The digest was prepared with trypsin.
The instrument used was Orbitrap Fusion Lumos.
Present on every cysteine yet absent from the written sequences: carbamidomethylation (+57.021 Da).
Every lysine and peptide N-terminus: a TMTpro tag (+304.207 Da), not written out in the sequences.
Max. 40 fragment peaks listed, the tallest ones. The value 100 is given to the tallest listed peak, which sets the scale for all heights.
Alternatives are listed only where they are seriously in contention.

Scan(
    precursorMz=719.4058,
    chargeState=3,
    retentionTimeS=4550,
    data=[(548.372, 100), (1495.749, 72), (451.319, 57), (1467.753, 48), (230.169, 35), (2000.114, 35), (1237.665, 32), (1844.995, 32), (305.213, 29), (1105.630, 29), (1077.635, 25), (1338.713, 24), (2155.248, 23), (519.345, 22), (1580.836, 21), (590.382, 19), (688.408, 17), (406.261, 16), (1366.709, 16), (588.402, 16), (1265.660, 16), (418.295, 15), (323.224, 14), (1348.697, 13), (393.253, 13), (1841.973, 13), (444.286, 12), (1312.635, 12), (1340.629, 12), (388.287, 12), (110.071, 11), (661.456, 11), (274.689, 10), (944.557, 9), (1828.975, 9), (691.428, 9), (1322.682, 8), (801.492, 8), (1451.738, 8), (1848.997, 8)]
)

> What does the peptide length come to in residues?
A total of 13 residues.

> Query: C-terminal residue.
K, that is, lysine.

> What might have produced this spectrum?
1. RPFLASECTELPK	firm

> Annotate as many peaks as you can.
451.32 y1 +K, 548.37 y2 +P, 274.69 y2++, 661.46 y3 +L, 1105.63 b7, 1265.66 b8 +C, 1366.71 b9 +T, 1495.75 b10 +E, 1580.84 y11-H2O, 688.41 b3-NH3, 801.49 b4-NH3, 1348.70 b9-H2O, 1077.64 a7, 1237.67 a8, 1338.71 a9, 1467.75 a10, 305.21 cleaved tag

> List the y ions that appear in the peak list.
y1, y2 and y3.

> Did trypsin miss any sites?
There are none.

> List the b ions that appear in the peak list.
b7, b8, b9 and b10.